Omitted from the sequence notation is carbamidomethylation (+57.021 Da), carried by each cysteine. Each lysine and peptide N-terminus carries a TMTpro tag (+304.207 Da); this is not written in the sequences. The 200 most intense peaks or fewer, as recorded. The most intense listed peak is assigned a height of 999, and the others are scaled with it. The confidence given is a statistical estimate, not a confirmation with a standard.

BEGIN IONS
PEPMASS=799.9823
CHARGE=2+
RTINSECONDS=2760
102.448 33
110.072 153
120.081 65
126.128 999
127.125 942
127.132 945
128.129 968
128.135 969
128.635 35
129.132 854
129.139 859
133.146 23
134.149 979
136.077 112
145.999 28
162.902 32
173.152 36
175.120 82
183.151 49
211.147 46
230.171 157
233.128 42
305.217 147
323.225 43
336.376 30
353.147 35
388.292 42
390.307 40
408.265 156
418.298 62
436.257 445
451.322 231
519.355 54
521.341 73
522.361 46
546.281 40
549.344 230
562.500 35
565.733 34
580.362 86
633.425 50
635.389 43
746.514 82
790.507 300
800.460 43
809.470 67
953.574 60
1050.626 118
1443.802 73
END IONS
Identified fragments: {"126.128": "reporter", "127.125": "reporter", "127.132": "reporter", "128.129": "reporter", "128.135": "reporter", "129.132": "reporter", "129.139": "reporter", "133.146": "reporter", "134.149": "reporter", "136.077": "imm(Y)", "183.151": "int. IP-CO", "211.147": "int. IP", "305.217": "tag ion", "408.265": "a_1", "436.257": "b_1", "451.322": "y_1", "521.341": "a_2", "549.344": "b_2", "580.362": "y_2", "790.507": "y_4", "809.470": "b_4", "953.574": "y_5", "1050.626": "y_6"}
Leading candidate: MIPYPLEK
Confidence: 99%
Modifications: only the fixed ones
Calculated mass: 1597.9399 Da
Mass error: +6.4 ppm
Intensity explained: 87%
Bonds covered: 6 of 7
Order taken from the database: P5-L6

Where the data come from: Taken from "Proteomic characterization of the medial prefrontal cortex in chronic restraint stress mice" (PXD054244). The origin of the sample is Mus musculus. The sample: material: medial prefrontal cortex. Protease for the digest: trypsin. The data come from Orbitrap Fusion Lumos.